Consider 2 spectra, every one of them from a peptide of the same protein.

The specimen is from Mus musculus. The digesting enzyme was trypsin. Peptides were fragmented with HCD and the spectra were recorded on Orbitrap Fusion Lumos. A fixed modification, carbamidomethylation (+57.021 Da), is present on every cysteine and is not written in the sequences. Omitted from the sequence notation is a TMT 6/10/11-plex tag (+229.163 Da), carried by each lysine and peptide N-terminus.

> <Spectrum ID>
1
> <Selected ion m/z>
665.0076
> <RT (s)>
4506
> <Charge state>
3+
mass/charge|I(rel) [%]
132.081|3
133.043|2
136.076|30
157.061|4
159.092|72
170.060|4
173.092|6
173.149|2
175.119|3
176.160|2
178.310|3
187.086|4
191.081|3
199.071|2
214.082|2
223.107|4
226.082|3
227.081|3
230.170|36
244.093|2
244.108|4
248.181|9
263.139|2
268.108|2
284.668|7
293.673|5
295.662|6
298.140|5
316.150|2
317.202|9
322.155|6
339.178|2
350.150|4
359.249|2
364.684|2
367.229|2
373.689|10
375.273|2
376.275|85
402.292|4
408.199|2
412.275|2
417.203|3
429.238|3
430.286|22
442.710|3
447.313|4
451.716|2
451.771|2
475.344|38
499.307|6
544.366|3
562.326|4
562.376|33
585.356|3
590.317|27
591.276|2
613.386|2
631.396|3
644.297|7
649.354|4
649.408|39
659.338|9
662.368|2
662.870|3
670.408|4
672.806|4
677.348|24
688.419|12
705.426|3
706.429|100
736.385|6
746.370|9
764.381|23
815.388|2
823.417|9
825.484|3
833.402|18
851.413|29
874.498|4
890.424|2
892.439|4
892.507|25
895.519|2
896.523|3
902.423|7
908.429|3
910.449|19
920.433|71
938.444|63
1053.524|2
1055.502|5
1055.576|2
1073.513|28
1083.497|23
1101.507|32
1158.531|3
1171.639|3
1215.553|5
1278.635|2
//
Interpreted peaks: 376.275 -> y1 +K; 475.344 -> y2 +V; 562.376 -> y3 +S; 649.408 -> y4 +S; 706.429 -> y5 +G; 892.507 -> y6 +W; 1055.576 -> y7 +Y; 317.202 -> b1 +S; 430.286 -> b2 +I; 590.317 -> b3 +C; 677.348 -> b4 +S; 764.381 -> b5 +S; 851.413 -> b6 +S; 938.444 -> b7 +S; 1101.507 -> b8 +Y; 359.249 -> y1-NH3; 544.366 -> y3-H2O; 631.396 -> y4-H2O; 688.419 -> y5-H2O; 874.498 -> y6-H2O; 412.275 -> b2-H2O; 746.370 -> b5-H2O; 833.402 -> b6-H2O; 920.433 -> b7-H2O; 1083.497 -> b8-H2O; 402.292 -> a2; 562.326 -> a3; 649.354 -> a4; 736.385 -> a5; 823.417 -> a6; 910.449 -> a7; 1073.513 -> a8; 659.338 -> parent-NH3³⁺; 244.108 -> internal WG; 322.155 -> internal YW-CO; 350.150 -> internal YW; 133.043 -> immonium C(cam); 136.076 -> immonium Y; 159.092 -> immonium W; 230.170 -> cleaved tag
Interpretation: SICSSSSYWGSSVK
Conf.: firm, 99%
Lower-ranked matches: none found

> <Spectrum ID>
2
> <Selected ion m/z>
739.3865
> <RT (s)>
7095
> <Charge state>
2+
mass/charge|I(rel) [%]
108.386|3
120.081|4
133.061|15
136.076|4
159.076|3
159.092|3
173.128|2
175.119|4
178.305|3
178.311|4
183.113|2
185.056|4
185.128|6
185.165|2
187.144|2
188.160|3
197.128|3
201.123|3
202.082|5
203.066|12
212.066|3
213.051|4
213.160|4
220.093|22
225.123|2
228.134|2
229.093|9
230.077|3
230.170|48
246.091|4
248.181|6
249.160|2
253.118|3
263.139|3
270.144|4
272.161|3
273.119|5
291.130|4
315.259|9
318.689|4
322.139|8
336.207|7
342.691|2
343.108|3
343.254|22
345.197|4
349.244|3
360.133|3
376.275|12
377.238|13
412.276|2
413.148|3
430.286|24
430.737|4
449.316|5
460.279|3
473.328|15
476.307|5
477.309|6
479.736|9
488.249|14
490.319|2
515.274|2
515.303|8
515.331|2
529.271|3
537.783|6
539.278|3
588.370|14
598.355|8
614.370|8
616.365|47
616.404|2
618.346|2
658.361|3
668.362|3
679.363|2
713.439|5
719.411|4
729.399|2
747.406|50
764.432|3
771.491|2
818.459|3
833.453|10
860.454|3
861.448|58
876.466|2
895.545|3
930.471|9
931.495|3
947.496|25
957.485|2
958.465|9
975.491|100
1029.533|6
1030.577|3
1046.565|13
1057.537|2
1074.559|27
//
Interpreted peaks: 133.061 -> y1 +N; 220.093 -> y2 +S; 291.130 -> y3 +A; 343.254 -> b1 +I; 430.286 -> b2 +S; 616.365 -> b3 +W; 747.406 -> b4 +M; 861.448 -> b5 +N; 975.491 -> b6 +N; 1074.559 -> b7 +V; 202.082 -> y2-H2O; 203.066 -> y2-NH3; 273.119 -> y3-H2O; 412.276 -> b2-H2O; 598.355 -> b3-H2O; 729.399 -> b4-H2O; 957.485 -> b6-H2O; 958.465 -> b6-NH3; 1057.537 -> b7-NH3; 315.259 -> a1; 588.370 -> a3; 719.411 -> a4; 833.453 -> a5; 947.496 -> a6; 1046.565 -> a7; 159.076 -> internal AS; 185.128 -> internal IA; 185.165 -> internal VI-CO; 213.160 -> internal VI; 229.093 -> internal NN; 246.091 -> internal MN; 272.161 -> internal IAS; 360.133 -> internal MNN; 159.092 -> immonium W; 230.170 -> cleaved tag
Interpretation: ISWMNNVIASN
Conf.: firm, 99%
Lower-ranked matches: none found

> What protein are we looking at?
Chymotrypsin-like elastase family member 1 (Cela1, Q91X79).

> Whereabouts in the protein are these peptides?
SICSSSSYWGSSVK (182-195), ISWMNNVIASN (256-266).

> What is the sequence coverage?
The sequence coverage is 25 of 266 residues, equal to 9%.